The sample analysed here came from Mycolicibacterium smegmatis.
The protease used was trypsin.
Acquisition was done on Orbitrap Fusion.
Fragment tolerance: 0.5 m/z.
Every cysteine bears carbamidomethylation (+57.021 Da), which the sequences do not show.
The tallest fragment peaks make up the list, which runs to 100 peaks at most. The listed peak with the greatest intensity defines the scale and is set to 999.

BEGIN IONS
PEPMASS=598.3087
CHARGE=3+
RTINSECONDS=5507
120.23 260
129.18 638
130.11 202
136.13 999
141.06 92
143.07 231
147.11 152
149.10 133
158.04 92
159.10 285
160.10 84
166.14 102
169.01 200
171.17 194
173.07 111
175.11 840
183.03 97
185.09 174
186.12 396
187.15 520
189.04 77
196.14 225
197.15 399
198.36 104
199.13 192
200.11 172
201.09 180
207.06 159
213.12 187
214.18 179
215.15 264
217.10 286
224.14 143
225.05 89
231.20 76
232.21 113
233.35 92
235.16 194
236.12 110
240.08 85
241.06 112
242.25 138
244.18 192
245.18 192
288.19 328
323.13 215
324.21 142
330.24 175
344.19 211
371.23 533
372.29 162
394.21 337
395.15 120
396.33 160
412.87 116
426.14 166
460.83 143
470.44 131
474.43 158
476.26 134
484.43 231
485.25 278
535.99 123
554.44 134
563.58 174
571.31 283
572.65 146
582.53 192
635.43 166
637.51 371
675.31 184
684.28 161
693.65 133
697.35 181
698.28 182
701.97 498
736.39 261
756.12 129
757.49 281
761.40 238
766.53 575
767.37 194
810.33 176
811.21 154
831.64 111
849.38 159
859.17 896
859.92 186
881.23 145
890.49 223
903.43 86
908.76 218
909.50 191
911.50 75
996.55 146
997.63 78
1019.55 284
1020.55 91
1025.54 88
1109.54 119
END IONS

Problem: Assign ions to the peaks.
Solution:
175.11 → y1+ +R
371.23 → y3+ +PV
186.12 → y3++
484.43 → y4+ +L
761.40 → y6+ +YN
890.49 → y7+ +E
1019.55 → y8+ +E
215.15 → b2+ +TL
675.31 → b6+
903.43 → b8+ +VE
197.15 → b2-H2O+
187.15 → a2+
288.19 → a3+
120.23 → immonium F
136.13 → immonium Y
372.29 → y3+ iso1
1020.55 → y8+ iso1

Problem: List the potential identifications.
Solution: TLTDPFVEEYNLPVR (0.99)

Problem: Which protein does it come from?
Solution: 3-oxoacyl-[acyl-carrier-protein] synthase 2 (MSMEG_4328, A0R0B5), residues 44 to 58.

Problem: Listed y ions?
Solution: y1, y3, y4, y6, y7 and y8.